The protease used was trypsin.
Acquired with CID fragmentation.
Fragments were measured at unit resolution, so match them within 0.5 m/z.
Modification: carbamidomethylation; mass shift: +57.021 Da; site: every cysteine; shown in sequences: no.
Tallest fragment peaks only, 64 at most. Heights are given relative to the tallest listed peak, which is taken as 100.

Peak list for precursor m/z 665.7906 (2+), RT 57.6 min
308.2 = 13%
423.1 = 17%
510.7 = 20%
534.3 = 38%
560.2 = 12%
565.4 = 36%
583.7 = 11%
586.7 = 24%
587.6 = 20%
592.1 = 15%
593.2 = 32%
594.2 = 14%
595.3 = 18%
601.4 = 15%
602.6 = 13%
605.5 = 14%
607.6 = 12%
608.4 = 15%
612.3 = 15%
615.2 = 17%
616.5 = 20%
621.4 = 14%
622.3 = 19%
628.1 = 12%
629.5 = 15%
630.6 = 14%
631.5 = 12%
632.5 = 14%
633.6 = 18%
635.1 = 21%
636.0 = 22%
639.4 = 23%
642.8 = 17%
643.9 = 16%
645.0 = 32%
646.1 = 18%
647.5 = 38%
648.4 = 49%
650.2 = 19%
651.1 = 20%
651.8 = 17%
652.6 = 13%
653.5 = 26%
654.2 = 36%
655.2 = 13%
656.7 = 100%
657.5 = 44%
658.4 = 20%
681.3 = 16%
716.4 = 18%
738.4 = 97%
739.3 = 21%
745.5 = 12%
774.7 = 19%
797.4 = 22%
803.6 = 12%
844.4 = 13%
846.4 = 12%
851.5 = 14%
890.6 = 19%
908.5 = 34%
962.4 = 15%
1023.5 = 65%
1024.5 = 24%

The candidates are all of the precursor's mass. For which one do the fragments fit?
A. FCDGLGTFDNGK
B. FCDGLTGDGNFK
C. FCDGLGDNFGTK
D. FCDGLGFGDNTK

FCDGLGFGDNTK, choice D. Number of matched b and y ions: 10 for A, 8 for B, 10 for C and 12 for D.

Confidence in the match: very strong
Identified fragments:
b2 308.2
b3 423.1
y5 534.3
b5 593.2
b5 isotope 594.2
b6 650.2
precursor-H2O 2+ 656.7
y6 681.3
y7 738.4
y7 isotope 739.3
b7 797.4
y8 851.5
y9 908.5
y10 1023.5
y10 isotope 1024.5